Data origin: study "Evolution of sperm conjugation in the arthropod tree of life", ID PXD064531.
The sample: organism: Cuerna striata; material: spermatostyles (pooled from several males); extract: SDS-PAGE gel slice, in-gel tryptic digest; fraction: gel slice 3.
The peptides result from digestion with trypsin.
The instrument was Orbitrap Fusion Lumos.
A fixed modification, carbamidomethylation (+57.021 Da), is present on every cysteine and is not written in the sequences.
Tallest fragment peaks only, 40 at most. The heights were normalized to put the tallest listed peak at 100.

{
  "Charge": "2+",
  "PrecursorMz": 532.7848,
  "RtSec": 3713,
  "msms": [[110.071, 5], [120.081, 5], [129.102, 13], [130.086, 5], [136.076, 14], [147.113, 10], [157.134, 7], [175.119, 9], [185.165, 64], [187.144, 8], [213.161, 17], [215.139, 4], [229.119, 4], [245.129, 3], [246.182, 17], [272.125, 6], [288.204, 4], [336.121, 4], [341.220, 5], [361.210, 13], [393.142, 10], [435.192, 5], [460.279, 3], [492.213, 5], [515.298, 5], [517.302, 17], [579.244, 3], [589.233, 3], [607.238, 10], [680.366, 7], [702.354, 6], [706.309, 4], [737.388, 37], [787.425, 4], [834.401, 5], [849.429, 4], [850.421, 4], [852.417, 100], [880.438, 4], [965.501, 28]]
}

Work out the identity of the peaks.
y1: 147.113
y2: 246.182
y3: 361.210
y4: 460.279
y5: 517.302
y6: 680.366
y7: 737.388
y8: 852.417
y9: 965.501
b2: 213.161
y1-H2O: 129.102
y1-NH3: 130.086
y8-H2O: 834.401
a2: 185.165
internal LD: 229.119
internal GVD: 272.125
internal DGY: 336.121
internal DGYG: 393.142
internal YGVD: 435.192
imm Y: 136.076

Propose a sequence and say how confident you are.
#1 VLDGYGVDVK (confidence 99%)

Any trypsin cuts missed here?
No site was missed.